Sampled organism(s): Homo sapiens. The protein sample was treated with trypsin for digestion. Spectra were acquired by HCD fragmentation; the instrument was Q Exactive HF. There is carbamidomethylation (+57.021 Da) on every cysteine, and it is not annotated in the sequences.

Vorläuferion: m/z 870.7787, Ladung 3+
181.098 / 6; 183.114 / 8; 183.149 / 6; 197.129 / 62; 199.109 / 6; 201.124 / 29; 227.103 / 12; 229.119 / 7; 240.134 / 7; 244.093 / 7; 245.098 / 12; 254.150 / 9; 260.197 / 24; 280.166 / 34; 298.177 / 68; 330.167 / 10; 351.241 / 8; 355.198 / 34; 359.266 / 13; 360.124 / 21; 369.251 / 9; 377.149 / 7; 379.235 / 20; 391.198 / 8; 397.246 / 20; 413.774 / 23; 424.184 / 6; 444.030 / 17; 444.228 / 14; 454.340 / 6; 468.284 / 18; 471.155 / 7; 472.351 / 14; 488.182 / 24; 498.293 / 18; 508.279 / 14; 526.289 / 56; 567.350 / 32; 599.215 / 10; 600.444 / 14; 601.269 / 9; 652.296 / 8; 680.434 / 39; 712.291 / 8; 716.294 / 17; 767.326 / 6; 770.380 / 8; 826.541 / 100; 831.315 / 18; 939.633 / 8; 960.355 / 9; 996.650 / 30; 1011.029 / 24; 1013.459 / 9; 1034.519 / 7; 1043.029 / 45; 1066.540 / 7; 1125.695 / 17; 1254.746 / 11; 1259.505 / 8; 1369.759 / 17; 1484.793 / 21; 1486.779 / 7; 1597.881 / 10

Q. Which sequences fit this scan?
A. PVTVEPM(+15.99)DQLDDEEGLPEKLVIK
Estimated confidence: confident, 99%

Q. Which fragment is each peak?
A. 183.11: VT-H2O internal, 197.13: b2, 199.11: EP-CO internal, 201.12: VT internal, 227.10: EP internal, 229.12: VE internal, 244.09: DQ internal, 245.10: PM(+15.99) internal, 260.20: y2, 280.17: b3-H2O, 298.18: b3, 330.17: TVE internal, 355.20: PEK internal, 359.27: y3, 360.12: PM(+15.99)D internal, 369.25: a4, 379.24: b4-H2O, 397.25: b4, 413.77: y7++, 454.34: y4-H2O, 468.28: LPEK internal, 472.35: y4, 488.18: PM(+15.99)DQ internal, 498.29: a5, 508.28: b5-H2O, 526.29: b5, 567.35: PEKLV internal, 600.44: y5, 601.27: PM(+15.99)DQL internal, 680.43: PEKLVI internal, 716.29: PM(+15.99)DQLD internal, 770.38: b7, 826.54: y7, 939.63: y8, 996.65: y9, 1011.03: y18-CH4SO++, 1013.46: b9, 1034.52: y18-NH3++, 1043.03: y18++, 1125.70: y10, 1254.75: y11, 1369.76: y12, 1484.79: y13, 1597.88: y14

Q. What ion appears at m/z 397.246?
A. The identity of the m/z 397.246 peak is b4: the first 4 residues (PVTV), charge 1+.

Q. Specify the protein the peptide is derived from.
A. Non-POU domain-containing octamer-binding protein (NONO, Q15233), residues 221 to 243.

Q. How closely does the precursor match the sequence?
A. Calc. m/z 870.7788, error -0.1 ppm.

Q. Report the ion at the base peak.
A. m/z 826.541: y7, the last 7 residues (PEKLVIK), charge 1+.